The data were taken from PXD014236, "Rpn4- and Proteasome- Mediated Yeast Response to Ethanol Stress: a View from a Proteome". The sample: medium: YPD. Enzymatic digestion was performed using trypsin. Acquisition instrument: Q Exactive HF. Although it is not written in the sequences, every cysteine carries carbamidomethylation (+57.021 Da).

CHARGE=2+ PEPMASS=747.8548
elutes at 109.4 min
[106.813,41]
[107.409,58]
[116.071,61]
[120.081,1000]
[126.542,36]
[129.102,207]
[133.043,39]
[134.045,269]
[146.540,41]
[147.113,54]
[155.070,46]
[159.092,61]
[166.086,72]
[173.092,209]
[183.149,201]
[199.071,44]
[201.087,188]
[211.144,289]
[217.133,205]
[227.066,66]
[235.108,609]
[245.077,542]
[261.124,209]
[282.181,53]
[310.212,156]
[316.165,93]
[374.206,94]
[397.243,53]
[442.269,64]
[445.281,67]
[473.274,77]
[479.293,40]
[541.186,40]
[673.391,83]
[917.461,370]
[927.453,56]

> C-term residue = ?
Aspartate, i.e. D.

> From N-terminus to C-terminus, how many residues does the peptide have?
The peptide has 13 residues.

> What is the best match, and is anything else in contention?
YPIVSIEDPFAED [0.99]

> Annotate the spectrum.
imm(F) 120.081, y1 134.045, int AE-CO 173.092, int PI-CO 183.149, int AE 201.087, int PI 211.144, y2-H2O 245.077, b2 261.124, int PIV 310.212, int PFA 316.165, b3 374.206, int PIVS 397.243, a4 445.281, b4 473.274, b6 673.391, b8 917.461

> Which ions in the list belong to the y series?
y1.

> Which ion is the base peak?
The identity of the m/z 120.081 peak is imm(F): the immonium ion of phenylalanine.